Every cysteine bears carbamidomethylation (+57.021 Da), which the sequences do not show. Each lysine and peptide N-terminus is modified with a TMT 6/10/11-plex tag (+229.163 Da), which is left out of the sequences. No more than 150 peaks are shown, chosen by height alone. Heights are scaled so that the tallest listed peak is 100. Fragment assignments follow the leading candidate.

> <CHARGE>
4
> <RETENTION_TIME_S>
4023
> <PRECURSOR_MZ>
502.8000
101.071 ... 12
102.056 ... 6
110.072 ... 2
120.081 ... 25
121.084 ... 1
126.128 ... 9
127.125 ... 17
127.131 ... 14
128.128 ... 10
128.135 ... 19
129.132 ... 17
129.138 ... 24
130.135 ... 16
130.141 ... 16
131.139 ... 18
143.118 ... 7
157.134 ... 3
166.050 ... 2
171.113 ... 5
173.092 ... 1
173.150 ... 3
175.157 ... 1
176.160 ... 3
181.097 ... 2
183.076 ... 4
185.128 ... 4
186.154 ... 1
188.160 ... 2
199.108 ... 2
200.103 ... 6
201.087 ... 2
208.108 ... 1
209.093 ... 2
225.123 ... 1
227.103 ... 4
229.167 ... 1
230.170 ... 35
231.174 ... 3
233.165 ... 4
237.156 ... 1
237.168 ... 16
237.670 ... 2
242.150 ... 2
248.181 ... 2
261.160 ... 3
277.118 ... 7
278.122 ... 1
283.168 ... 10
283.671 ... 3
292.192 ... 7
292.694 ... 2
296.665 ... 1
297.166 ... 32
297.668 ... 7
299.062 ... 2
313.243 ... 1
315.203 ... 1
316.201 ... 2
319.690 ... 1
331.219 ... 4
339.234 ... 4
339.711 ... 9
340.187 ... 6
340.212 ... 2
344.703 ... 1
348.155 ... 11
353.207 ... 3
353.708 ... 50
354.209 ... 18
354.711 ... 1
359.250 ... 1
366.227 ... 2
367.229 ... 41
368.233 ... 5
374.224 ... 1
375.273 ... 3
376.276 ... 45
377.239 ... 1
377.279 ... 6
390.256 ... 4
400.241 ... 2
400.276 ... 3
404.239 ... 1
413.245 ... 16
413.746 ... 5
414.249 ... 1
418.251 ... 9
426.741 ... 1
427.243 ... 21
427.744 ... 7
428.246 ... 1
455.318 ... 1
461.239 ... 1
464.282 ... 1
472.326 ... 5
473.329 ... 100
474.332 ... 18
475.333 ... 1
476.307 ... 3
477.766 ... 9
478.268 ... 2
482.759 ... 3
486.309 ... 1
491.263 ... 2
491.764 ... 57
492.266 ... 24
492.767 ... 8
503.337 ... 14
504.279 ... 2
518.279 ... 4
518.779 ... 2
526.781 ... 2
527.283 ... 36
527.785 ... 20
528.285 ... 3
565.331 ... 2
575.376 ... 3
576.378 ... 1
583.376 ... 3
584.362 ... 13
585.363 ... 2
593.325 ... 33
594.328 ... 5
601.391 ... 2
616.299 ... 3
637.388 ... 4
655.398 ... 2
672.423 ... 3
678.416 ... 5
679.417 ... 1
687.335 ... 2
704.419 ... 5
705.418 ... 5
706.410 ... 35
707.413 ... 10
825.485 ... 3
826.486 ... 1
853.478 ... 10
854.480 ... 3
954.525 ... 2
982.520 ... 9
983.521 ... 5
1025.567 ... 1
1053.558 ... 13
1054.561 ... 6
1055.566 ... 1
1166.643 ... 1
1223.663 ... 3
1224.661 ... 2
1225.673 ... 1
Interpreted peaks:
376.276  y1 +K
473.329  y2 +P
237.168  y2++
601.391  y3 +Q
672.423  y4 +A
367.229  b1 +H
464.282  b2 +P
593.325  b3 +E
297.166  b3++
706.410  b4 +L
353.708  b4++
853.478  b5 +F
427.243  b5++
982.520  b6 +E
491.764  b6++
1053.558  b7 +A
527.283  b7++
1166.643  b8 +L
1223.663  b9 +G
359.250  y1-NH3
455.318  y2-H2O
583.376  y3-H2O
584.362  y3-NH3
655.398  y4-NH3
344.703  b4-H2O++
482.759  b6-H2O++
518.279  b7-H2O++
339.234  a1
565.331  a3
678.416  a4
825.485  a5
954.525  a6
1025.567  a7
143.118  int. LG-CO
157.134  int. AL-CO
171.113  int. LG
173.092  int. EA-CO
183.076  int. EA-H2O
185.128  int. AL
199.108  int. PE-CO
200.103  int. AQ
201.087  int. EA
209.093  int. PE-H2O
227.103  int. PE
233.165  int. LF-CO
242.150  int. ALG
261.160  int. LF
277.118  int. FE
340.187  int. PEL
348.155  int. FEA
461.239  int. LFEA
616.299  int. PELFE
687.335  int. PELFEA
101.071  immonium Q
102.056  immonium E
110.072  immonium H
120.081  immonium F
230.170  whole tag
126.128  tag reporter
127.125  tag reporter
127.131  tag reporter
128.128  tag reporter
128.135  tag reporter
129.132  tag reporter
129.138  tag reporter
130.135  tag reporter
130.141  tag reporter
131.139  tag reporter
121.084  immonium F iso1
231.174  whole tag iso1
237.670  y2++ iso1
278.122  int. FE iso1
297.668  b3++ iso1
354.209  b4++ iso1
354.711  b4++ iso2
368.233  b1 iso1
377.279  y1 iso1
427.744  b5++ iso1
428.246  b5++ iso2
474.332  y2 iso1
475.333  y2 iso2
492.266  b6++ iso1
492.767  b6++ iso2
518.779  b7-H2O++ iso1
527.785  b7++ iso1
528.285  b7++ iso2
585.363  y3-NH3 iso1
594.328  b3 iso1
679.417  a4 iso1
707.413  b4 iso1
826.486  a5 iso1
854.480  b5 iso1
983.521  b6 iso1
1054.561  b7 iso1
1055.566  b7 iso2
1224.661  b9 iso1
1225.673  b9 iso2
Putative IDs:
- HPELFEALGIAQPK (confidence 0.99)
Calculated monoisotopic mass: 2007.1559 Da
Bond coverage: 13 of 13
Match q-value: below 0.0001
Source protein: 26S proteasome regulatory subunit 8 (Psmc5, P62196)
Organism: Mus musculus
Order not shown by the fragments: none

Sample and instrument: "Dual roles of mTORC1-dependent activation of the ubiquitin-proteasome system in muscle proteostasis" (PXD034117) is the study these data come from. Source organism: Mus musculus. Proteomics of mouse muscle with chronic mTORC1 stimulation through muscle-specific Tsc1 deletion, with or without PKB/Akt stimulation, compared with controls. The study tests how mTORC1 drives ubiquitin-proteasome system stimulation and muscle atrophy. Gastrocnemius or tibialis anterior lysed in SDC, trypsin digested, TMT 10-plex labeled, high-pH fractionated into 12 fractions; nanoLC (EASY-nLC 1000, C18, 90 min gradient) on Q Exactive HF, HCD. Digestion enzyme: trypsin. Instrument: Q Exactive HF.